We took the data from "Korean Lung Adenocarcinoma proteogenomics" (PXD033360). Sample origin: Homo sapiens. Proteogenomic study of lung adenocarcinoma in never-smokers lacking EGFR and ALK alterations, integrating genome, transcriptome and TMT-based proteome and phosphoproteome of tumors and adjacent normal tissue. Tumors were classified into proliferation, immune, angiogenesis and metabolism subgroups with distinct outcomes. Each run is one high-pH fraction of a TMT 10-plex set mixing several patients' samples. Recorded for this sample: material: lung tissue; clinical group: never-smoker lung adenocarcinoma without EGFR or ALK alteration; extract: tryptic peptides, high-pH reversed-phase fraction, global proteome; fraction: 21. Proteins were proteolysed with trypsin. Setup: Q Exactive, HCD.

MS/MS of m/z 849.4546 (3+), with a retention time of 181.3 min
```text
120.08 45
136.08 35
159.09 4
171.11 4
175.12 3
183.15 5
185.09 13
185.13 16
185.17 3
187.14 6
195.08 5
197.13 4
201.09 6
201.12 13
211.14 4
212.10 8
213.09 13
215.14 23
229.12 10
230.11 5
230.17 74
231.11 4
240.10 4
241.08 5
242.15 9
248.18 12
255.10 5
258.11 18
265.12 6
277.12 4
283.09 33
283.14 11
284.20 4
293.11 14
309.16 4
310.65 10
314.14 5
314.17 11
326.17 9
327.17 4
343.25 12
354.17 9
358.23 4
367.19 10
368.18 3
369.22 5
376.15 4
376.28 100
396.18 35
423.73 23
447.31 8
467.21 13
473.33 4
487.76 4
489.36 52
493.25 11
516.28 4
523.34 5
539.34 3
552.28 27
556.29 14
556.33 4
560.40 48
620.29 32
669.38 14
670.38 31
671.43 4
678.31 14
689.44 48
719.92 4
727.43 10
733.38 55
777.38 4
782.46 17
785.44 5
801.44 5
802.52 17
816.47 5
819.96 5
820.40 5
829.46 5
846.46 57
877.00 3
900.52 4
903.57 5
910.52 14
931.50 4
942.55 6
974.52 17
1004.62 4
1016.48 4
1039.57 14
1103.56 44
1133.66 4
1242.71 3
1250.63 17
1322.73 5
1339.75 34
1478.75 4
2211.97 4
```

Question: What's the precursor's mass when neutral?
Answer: 2545.342 Da, i.e. (m/z − 1.00728) × 3.

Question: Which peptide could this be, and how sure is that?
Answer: [TMT6plex]-QM[Oxidation]DLLQEFYETTLEALK[TMT6plex]
Probability correct: 0.99

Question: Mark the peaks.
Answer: y1 +K[TMT6plex] 376.28; y2 +L 489.36; y3 +A 560.40; y4 +E 689.44; y5 +L 802.52; y6 +T 903.57; y7 +T 1004.62; y8 +E 1133.66; b1 +[TMT6plex]-Q 358.23; b3 +M[Oxidation]D 620.29; b4 +L 733.38; b5 +L 846.46; b6 +Q 974.52; b7 +E 1103.56; b8 +F 1250.63; y4-H2O 671.43; b3-CH4SO 556.29; b4-CH4SO 669.38; b5-CH4SO 782.46; b6-CH4SO 910.52; b7-CH4SO 1039.57; int. AL 185.13; int. TL-CO 187.14; int. TL-H2O 197.13; int. EA 201.09; int. DL-CO 201.12; int. TL 215.14; int. DL 229.12; int. QE-CO 230.11; int. QE-H2O 240.10; int. LQ 242.15; int. QE 258.11; int. YE-CO 265.12; int. EF 277.12; int. YE 293.11; int. LEA 314.17; int. M[Oxidation]DL 376.15; imm(F) 120.08; imm(Y) 136.08; whole tag 230.17

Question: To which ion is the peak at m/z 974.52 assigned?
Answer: The ion b6 accounts for m/z 974.52: the first 6 residues (QMDLLQ), charge 1+.